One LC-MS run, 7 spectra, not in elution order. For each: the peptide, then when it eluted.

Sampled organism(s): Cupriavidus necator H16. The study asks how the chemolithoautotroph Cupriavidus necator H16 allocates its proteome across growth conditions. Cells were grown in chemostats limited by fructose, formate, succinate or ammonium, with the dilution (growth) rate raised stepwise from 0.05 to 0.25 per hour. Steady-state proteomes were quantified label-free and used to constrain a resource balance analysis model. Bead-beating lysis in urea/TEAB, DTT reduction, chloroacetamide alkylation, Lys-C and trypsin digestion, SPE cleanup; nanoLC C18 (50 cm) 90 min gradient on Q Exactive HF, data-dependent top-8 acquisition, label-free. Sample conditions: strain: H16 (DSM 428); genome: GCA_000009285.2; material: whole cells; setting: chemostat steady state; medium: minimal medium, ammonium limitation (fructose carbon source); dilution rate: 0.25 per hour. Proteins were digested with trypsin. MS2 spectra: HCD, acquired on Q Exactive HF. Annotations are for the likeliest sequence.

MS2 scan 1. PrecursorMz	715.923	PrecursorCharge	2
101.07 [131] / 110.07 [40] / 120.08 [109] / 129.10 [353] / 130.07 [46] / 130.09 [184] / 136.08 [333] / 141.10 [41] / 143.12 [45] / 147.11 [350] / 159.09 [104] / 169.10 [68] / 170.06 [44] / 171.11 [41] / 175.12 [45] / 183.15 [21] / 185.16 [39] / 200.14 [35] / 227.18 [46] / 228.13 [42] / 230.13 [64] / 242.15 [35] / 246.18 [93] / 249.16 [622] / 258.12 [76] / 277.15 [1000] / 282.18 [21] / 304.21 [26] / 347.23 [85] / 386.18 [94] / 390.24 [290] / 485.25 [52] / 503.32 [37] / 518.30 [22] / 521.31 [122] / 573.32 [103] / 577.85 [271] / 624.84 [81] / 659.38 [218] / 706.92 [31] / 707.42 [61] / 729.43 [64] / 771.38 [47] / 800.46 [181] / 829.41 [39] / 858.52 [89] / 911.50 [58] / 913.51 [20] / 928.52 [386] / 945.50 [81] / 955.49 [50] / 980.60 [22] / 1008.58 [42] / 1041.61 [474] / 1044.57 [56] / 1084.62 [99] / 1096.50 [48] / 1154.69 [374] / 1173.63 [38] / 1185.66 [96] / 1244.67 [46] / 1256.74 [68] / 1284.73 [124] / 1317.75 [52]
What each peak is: 101.07 (imm(Q)), 129.10 (y1-H2O+), 130.09 (y1-NH3+), 136.08 (imm(Y)), 147.11 (y1+), 227.18 (IL internal), 242.15 (LQ internal), 246.18 (y2+), 249.16 (a2+), 277.15 (b2+), 347.23 (y3+), 390.24 (b3+), 503.32 (b4+), 518.30 (YILQ internal), 521.31 (y9++), 573.32 (y5+), 577.85 (y10++), 659.38 (y11++), 706.92 (prec-H2O++), 707.42 (prec-NH3++), 729.43 (y6+), 800.46 (y7+), 858.52 (b7+), 911.50 (y8-NH3+), 928.52 (y8+), 1041.61 (y9+), 1084.62 (b9+), 1154.69 (y10+), 1185.66 (b10+), 1256.74 (a11+), 1284.73 (b11+), 1317.75 (y11+)
ID: IYILQARPETVK
P(correct): 99%
Could also be: none found
Likely interfering peptide: WAQVVQQSGAKID, 2+, precursor 715.38. Ions: 258.12 (b2+), 386.18 (b3+), 485.25 (b4+), 945.50 (y9+), 1044.57 (y10+)
Retention time: 33.5 min

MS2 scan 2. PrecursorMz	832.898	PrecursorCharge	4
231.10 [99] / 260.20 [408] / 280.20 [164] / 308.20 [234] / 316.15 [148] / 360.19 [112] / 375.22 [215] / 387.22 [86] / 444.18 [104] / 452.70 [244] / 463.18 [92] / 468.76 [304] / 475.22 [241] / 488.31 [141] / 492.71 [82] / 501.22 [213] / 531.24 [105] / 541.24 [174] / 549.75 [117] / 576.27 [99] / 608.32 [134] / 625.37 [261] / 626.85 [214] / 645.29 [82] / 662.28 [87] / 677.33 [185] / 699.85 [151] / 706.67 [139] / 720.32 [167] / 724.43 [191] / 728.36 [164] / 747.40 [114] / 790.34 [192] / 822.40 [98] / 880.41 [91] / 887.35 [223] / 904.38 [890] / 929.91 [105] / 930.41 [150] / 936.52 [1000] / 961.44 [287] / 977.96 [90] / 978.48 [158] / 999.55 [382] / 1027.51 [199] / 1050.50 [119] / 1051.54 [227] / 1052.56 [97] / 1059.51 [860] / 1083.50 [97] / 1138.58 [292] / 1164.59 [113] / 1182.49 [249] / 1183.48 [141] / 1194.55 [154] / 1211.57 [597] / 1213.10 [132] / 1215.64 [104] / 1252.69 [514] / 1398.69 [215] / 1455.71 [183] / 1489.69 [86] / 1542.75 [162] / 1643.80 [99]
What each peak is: 260.20 (y2+), 308.20 (PPI internal), 360.19 (PVY internal), 375.22 (y3+), 444.18 (b8-NH3++), 452.70 (b8++), 463.18 (PYSD internal), 468.76 (y8++), 475.22 (PVYD internal), 488.31 (y4+), 492.71 (b9-NH3++), 501.22 (b9++), 531.24 (b5+), 541.24 (b10-NH3++), 549.75 (b10++), 576.27 (PVYDT internal), 625.37 (y5+), 662.28 (b6+), 677.33 (PDVHID internal), 699.85 (y12++), 706.67 (y19+++), 724.43 (y6+), 728.36 (y13++), 790.34 (b7+), 822.40 (y15++), 887.35 (b8-NH3+), 904.38 (b8+), 936.52 (y8+), 961.44 (y17++), 1050.50 (y19-H2O++), 1051.54 (y9+), 1059.51 (y19++), 1138.58 (y10+), 1194.55 (b11-NH3+), 1211.57 (b11+), 1213.10 (y22++), 1398.69 (y12+), 1455.71 (y13+), 1542.75 (y14+), 1643.80 (y15+)
ID: TDKGEMQNPPIPVYDTSGPYSDPDVHIDLK
P(correct): 99%
Could also be: none found
Retention time: 46.2 min

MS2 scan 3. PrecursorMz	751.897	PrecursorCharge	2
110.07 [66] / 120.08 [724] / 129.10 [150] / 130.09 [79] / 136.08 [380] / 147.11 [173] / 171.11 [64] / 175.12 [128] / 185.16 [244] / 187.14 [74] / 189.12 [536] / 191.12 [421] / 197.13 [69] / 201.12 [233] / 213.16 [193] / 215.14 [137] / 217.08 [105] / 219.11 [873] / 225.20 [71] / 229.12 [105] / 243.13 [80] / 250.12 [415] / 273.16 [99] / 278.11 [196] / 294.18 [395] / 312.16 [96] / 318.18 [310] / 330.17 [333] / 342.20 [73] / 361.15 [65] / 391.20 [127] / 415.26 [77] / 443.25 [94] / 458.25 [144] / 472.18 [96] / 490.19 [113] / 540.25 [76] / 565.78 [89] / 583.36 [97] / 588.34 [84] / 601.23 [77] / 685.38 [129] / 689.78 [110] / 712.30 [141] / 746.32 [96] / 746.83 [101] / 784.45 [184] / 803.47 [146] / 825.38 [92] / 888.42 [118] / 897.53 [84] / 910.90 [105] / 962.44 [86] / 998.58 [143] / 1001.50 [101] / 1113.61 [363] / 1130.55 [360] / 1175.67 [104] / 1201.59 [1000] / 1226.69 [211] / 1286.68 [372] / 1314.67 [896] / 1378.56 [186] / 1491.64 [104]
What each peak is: 136.08 (imm(Y)), 171.11 (y2-H2O+), 189.12 (y2+), 361.15 (a3+), 472.18 (b4-H2O+), 490.19 (b4+), 565.78 (b9++), 601.23 (b5-H2O+), 888.42 (b7+), 1001.50 (b8+), 1130.55 (b9+), 1201.59 (b10+), 1286.68 (a11+), 1314.67 (b11+)
ID: (pyro)-QNYTELRIEAIVA
P(correct): 99%
Could also be: none found
Likely interfering peptide: FAVLTDILGDEDHLGDMDFK, 3+, precursor 751.02. Ions: 147.11 (y1+), 219.11 (b2+), 294.18 (y2+), 318.18 (b3+), 540.25 (y4+), 712.30 (y6+), 825.38 (y7+), 962.44 (y8+), 1378.56 (y12+), 1491.64 (y13+)
Retention time: 62.6 min

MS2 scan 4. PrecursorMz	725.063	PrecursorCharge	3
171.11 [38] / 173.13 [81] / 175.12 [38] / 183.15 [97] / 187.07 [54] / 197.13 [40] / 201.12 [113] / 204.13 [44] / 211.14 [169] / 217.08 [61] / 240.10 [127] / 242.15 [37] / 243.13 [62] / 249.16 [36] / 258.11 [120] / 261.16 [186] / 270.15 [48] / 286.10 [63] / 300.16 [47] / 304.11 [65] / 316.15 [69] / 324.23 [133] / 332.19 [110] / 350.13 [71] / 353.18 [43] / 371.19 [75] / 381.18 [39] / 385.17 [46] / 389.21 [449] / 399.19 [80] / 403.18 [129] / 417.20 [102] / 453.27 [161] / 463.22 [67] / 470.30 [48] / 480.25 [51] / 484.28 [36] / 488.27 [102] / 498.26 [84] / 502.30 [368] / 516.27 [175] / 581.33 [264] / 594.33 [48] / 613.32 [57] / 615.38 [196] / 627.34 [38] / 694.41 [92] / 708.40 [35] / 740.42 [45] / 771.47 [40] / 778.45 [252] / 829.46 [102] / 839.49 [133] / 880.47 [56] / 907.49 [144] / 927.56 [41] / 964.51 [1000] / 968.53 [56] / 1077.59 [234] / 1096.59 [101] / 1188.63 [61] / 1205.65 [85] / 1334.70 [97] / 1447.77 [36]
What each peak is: 171.11 (IG internal), 173.13 (a2+), 183.15 (PL-CO internal), 187.07 (GE internal), 197.13 (VP internal), 201.12 (b2+), 204.13 (y2+), 211.14 (PL internal), 217.08 (SE internal), 240.10 (EQ-H2O internal), 242.15 (QI internal), 243.13 (IE internal), 258.11 (EQ internal), 261.16 (y3+), 270.15 (b3-H2O+), 286.10 (SSE-H2O internal), 300.16 (IGE internal), 304.11 (SSE internal), 316.15 (SEV internal), 324.23 (PLI internal), 332.19 (y4+), 350.13 (GEY internal), 353.18 (IEQ-H2O internal), 371.19 (IEQ internal), 389.21 (y5+), 399.19 (b4-H2O+), 403.18 (SSEV internal), 417.20 (b4+), 453.27 (PLIE internal), 463.22 (IGEY internal), 488.27 (a5+), 498.26 (b5-H2O+), 502.30 (y6+), 516.27 (b5+), 581.33 (PLIEQ internal), 594.33 (y12-H2O++), 613.32 (b6+), 615.38 (y7+), 694.41 (PLIEQI internal), 708.40 (b7-H2O+), 778.45 (y8+), 829.46 (y16++), 839.49 (b8+), 907.49 (y9+), 964.51 (y10+), 968.53 (b9+), 1077.59 (y11+), 1096.59 (b10+), 1188.63 (y12-NH3+), 1205.65 (y12+), 1334.70 (y13+), 1447.77 (y14+)
ID: LSSEVPLIEQIGEYIIGAGGK
P(correct): 99%
Could also be: none found
Retention time: 76.6 min

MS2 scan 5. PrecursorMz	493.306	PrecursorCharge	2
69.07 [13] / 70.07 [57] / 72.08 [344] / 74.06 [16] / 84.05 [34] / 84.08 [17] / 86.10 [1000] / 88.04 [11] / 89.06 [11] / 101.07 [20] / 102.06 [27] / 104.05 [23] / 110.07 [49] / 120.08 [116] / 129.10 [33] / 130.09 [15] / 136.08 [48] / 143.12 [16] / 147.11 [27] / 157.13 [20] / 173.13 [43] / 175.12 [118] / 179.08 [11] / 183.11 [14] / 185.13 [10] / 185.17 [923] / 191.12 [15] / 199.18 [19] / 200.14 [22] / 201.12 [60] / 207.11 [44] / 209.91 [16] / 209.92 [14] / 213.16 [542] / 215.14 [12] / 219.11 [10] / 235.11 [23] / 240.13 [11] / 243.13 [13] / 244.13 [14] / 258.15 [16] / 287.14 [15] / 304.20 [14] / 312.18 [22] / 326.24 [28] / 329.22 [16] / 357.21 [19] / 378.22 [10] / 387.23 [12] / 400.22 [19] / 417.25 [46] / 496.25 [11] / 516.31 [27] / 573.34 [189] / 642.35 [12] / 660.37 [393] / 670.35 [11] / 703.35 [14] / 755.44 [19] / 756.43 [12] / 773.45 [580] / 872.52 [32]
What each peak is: 72.08 (imm(V)), 84.05 (imm(E-H2O)), 86.10 (imm(L/I)), 102.06 (imm(E)), 173.13 (LS-CO internal), 175.12 (y1+), 183.11 (LS-H2O internal), 185.17 (a2+), 201.12 (LS internal), 213.16 (b2+), 215.14 (LE-CO internal), 240.13 (LSG-H2O internal), 243.13 (LE internal), 244.13 (SGV internal), 258.15 (LSG internal), 287.14 (y2-NH3+), 326.24 (b3+), 357.21 (VLSG internal), 378.22 (y7-H2O++), 387.23 (y7++), 400.22 (y3-NH3+), 417.25 (y3+), 516.31 (y4+), 573.34 (y5+), 642.35 (y6-H2O+), 660.37 (y6+), 755.44 (y7-H2O+), 773.45 (y7+), 872.52 (y8+)
ID: LVLSGVLER
P(correct): 99%
Could also be: none found
Retention time: 42.9 min

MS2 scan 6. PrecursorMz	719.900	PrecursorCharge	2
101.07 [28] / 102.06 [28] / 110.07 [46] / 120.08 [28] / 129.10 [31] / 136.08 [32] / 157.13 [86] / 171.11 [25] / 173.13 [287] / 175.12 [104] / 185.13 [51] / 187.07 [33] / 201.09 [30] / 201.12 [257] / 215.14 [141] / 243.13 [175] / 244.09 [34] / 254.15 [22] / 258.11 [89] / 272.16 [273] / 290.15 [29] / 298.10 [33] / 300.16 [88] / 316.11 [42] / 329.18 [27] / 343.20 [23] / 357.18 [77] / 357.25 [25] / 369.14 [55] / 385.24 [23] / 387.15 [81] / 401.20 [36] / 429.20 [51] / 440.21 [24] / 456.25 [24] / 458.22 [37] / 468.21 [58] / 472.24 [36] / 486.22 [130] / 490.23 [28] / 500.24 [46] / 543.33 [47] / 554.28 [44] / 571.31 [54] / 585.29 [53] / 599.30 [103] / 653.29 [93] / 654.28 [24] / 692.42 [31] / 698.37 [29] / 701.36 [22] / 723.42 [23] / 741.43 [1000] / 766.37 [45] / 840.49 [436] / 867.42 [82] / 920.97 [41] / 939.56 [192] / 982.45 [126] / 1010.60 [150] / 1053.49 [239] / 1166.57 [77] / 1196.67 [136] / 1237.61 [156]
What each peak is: 102.06 (imm(E)), 171.11 (AV internal), 175.12 (y1+), 187.07 (EG internal), 201.09 (EA internal), 215.14 (a2+), 243.13 (b2+), 258.11 (GEA internal), 272.16 (a3+), 298.10 (EGE-H2O internal), 300.16 (b3+), 316.11 (EGE internal), 357.18 (GEAV internal), 387.15 (EGEA internal), 401.20 (a4+), 429.20 (b4+), 472.24 (a5+), 500.24 (b5+), 543.33 (y5+), 599.30 (b6+), 698.37 (b7+), 723.42 (y7-H2O+), 741.43 (y7+), 840.49 (y8+), 939.56 (y9+), 1010.60 (y10+), 1196.67 (y12+)
ID: IEGEAVVPTPASLR
P(correct): 99%
Could also be: none found
Likely interfering peptide: TVAIADTIYAEDR, 2+, precursor 719.36. Ions: 201.12 (b2+), 290.15 (y2+), 385.24 (b4+), 490.23 (y4+), 571.31 (b6+), 653.29 (y5+), 766.37 (y6+), 867.42 (y7+), 982.45 (y8+), 1053.49 (y9+), 1166.57 (y10+), 1237.61 (y11+)
Retention time: 40.5 min

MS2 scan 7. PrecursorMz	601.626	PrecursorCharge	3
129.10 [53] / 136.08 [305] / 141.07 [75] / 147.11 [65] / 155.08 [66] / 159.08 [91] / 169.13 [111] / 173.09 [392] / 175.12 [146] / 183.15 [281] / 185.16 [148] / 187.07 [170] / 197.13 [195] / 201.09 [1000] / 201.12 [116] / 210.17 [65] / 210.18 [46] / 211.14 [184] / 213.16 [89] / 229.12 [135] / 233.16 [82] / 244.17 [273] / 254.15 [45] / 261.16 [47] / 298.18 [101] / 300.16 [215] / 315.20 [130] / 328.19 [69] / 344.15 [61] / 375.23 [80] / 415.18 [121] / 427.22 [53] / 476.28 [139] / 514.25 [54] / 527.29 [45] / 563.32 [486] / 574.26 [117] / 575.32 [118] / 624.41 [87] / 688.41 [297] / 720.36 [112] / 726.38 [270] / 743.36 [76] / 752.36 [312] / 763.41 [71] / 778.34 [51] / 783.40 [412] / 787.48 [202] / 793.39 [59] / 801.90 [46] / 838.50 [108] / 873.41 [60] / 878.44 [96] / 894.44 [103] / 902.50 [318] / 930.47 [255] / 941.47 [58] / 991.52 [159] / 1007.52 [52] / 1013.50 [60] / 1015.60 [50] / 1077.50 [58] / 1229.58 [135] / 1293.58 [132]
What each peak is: 136.08 (imm(Y)), 169.13 (VP-CO internal), 173.09 (a2+), 175.12 (y1+), 183.15 (PL-CO internal), 197.13 (VP internal), 201.09 (b2+), 201.12 (LS internal), 211.14 (PL internal), 229.12 (EV internal), 298.18 (PLS internal), 300.16 (b3+), 375.23 (y3+), 427.22 (PLSE internal), 476.28 (y4+), 563.32 (y5+), 574.26 (PLSEM(ox) internal), 720.36 (y13-CH4SO++), 743.36 (y13-H2O++), 752.36 (y13++), 783.40 (y7+), 793.39 (y14-NH3++), 801.90 (y14++), 873.41 (b8+), 930.47 (y8+), 1013.50 (y9-CH4SO+), 1077.50 (b10+), 1229.58 (y11-CH4SO+), 1293.58 (y11+)
ID: AEVPLSEM(ox)FGYSTSLR
P(correct): 99%
Could also be: none found
Likely interfering peptide: ADLDVIM(ox)IAPK, 2+, precursor 601.33. Ions: 147.11 (y1+), 187.07 (b2+), 244.17 (y2+), 315.20 (y3+), 415.18 (b4+), 514.25 (b5+), 575.32 (y5+), 688.41 (y6+), 787.48 (y7+), 902.50 (y8+)
Retention time: 46.5 min